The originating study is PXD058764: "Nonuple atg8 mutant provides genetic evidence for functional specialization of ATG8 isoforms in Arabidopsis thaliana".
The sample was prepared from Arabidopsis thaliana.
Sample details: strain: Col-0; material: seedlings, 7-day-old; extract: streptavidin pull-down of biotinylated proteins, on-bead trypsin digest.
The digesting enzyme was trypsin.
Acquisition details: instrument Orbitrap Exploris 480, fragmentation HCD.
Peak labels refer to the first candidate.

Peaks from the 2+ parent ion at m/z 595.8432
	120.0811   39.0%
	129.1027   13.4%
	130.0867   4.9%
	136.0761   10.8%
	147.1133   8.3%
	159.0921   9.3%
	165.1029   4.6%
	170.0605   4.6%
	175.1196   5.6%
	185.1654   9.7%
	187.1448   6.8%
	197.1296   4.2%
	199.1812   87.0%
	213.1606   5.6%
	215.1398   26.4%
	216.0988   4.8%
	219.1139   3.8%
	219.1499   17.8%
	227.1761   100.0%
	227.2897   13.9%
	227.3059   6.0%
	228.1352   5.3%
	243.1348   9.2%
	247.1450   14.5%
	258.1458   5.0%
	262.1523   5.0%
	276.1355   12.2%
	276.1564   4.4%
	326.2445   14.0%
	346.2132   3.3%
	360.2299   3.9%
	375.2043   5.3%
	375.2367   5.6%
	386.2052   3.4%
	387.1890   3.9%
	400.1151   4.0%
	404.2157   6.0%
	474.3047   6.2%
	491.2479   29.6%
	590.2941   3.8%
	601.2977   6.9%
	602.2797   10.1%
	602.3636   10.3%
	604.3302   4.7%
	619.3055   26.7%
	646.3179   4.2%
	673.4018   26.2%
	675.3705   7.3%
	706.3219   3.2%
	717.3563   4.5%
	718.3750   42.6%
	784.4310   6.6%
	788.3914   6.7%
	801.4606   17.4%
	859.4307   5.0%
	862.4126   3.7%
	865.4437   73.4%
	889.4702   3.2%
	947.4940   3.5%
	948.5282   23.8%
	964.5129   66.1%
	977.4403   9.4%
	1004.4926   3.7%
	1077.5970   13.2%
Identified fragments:
| m/z | ion |
|---|---|
| 227.1761 | b2 |
| 199.1812 | a2 |
| 865.4437 | y7 |
| 964.5129 | y8 |
| 718.3750 | y6 |
| 120.0811 | immonium F |
| 491.2479 | y4 |
| 619.3055 | y5 |
| 219.1499 | internal-VF-CO |
| 247.1450 | internal-VF |
| 326.2445 | b3 |
| 129.1027 | y1-H2O |
| 1077.5970 | y9 |
| 602.2797 | y5-NH3 |
| 185.1654 | internal-LV-CO |
| 147.1133 | y1 |
| 601.2977 | y5-H2O |
| 404.2157 | y3 |
| 213.1606 | internal-LV |
| 228.1352 | internal-VQ |
| 375.2043 | internal-FVQ |
| 258.1458 | y2-H2O |
| 130.0867 | y1-NH3 |
| 216.0988 | internal-QS |
| 276.1564 | y2 |
| 360.2299 | internal-LVF |
| 387.1890 | y3-NH3 |
| 947.4940 | y8-NH3 |
| 386.2052 | y3-H2O |
| 346.2132 | internal-VFV |
Call: ILVFVQSQEK (secure, 99%)
Chemical formula: C55H91N13O16
Share of listed intensity explained: 69%
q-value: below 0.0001
Order not shown by the fragments: none